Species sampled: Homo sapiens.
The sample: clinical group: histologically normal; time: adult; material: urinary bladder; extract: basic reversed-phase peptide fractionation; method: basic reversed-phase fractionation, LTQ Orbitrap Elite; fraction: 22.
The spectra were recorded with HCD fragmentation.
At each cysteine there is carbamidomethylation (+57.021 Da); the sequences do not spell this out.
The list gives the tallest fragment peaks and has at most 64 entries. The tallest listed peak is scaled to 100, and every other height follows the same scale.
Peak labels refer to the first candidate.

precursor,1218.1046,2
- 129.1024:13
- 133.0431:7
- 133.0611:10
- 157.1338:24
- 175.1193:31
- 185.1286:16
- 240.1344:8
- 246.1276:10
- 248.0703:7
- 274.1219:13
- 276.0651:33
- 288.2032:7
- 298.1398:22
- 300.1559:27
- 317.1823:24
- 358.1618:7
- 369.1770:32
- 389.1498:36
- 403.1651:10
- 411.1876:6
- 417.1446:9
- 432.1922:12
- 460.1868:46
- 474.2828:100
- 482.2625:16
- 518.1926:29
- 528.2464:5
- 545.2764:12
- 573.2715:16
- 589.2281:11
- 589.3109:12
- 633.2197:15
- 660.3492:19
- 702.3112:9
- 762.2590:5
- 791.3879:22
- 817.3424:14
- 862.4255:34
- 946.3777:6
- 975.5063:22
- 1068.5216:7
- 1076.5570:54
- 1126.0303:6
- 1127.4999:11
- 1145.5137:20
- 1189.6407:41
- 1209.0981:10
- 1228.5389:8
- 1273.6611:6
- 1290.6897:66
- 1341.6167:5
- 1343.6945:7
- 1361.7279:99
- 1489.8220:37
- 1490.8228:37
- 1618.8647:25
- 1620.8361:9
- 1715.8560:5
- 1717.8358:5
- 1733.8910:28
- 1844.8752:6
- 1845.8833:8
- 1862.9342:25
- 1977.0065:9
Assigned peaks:
y1 +R 175.1193
y2 +L 288.2032
y3 +W 474.2828
y4 +D 589.3109
y5 +A 660.3492
y6 +M 791.3879
y7 +A 862.4255
y8 +L 975.5063
y9 +T 1076.5570
y10 +L 1189.6407
y11 +T 1290.6897
y12 +A 1361.7279
y13 +K 1489.8220
y14 +E 1618.8647
y15 +D 1733.8910
y16 +E 1862.9342
y18++ +CL 1068.5216
b2 +AI 185.1286
b3 +D 300.1559
b4 +C 460.1868
b5 +L 573.2715
b6 +E 702.3112
b7 +D 817.3424
b8 +E 946.3777
b10 +KA 1145.5137
y11-NH3 1273.6611
b10-H2O 1127.4999
a2 157.1338
a4 432.1922
a5 545.2764
p-H2O++ 1209.0981
int(CL-CO) 246.1276
int(DC-CO) 248.0703
int(CL) 274.1219
int(DC) 276.0651
int(LED) 358.1618
int(IDC) 389.1498
int(CLE) 403.1651
int(DCLE) 518.1926
imm C(cam) 133.0431
y13 M+1 1490.8228
Candidate: AIDCLEDEKATLTLAMADWLR - confident, 99%
Theoretical neutral mass: 2434.1872 Da; Intensity explained: 81%; Backbone bonds with an ion: 19 of 20; Observed mass: 2434.195 Da; Order not shown by the fragments: A1-I2